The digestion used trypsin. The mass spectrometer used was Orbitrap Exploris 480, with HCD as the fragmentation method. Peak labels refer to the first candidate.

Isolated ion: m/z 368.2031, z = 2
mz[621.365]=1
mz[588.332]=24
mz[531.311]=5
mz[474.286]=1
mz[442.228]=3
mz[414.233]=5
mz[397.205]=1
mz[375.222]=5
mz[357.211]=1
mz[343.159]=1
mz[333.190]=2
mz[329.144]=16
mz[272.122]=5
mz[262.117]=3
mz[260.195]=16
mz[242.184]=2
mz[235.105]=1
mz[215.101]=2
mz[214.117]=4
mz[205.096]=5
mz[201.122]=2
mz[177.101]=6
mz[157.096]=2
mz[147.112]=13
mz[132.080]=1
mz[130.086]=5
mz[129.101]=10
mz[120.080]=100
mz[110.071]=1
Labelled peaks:
147.112  y1 +K
260.195  y2 +I
375.222  y3 +D
474.286  y4 +V
531.311  y5 +G
588.332  y6 +G
205.096  b2 +FG
262.117  b3 +G
129.101  y1-H2O
130.086  y1-NH3
242.184  y2-H2O
357.211  y3-H2O
177.101  a2
157.096  internal GV
214.117  internal GGV
215.101  internal VD
272.122  internal GVD
329.144  internal GGVD
120.080  Imm-F
ID: FGGVDIK (99%)
Molecular formula: C34H54N8O10 | Precursor neutral mass: 734.392 Da | Residues the ladder does not order: none